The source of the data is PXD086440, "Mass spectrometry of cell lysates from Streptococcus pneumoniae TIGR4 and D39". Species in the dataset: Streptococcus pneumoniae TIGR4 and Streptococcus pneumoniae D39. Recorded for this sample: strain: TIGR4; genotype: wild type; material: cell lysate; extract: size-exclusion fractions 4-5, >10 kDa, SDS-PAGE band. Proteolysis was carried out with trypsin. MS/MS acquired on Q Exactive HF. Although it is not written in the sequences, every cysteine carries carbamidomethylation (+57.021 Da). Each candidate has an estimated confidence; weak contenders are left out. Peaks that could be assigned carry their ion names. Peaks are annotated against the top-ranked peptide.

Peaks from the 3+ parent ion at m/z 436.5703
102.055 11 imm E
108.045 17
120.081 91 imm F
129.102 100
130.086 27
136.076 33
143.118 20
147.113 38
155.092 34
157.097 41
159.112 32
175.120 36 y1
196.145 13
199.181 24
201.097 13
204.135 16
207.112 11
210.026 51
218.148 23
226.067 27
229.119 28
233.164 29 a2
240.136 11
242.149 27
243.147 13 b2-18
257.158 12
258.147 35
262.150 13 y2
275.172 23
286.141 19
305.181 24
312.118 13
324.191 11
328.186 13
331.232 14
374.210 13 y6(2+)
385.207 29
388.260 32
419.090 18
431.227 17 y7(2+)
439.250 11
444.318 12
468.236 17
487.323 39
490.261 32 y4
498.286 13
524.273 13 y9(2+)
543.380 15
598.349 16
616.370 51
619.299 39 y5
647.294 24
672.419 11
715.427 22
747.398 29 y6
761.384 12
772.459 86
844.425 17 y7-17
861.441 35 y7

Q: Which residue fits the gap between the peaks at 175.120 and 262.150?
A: The residue mass of serine (S) is 87.032, which matches the gap of 87.030.

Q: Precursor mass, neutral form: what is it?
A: The expression (m/z − 1.00728) × 3 evaluates to 1306.689 Da.

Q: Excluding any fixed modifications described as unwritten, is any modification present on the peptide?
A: No.

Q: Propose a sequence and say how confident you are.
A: IFSVNKEEVSR
Assignment confidence: 99%
Further peaks fit a co-eluting peptide: VGVEVLQK (2+, m/z 436.27): 147.113 y1, 157.097 b2, 275.172 y2, 385.207 b4, 487.323 y4, 616.370 y5, 772.459 y7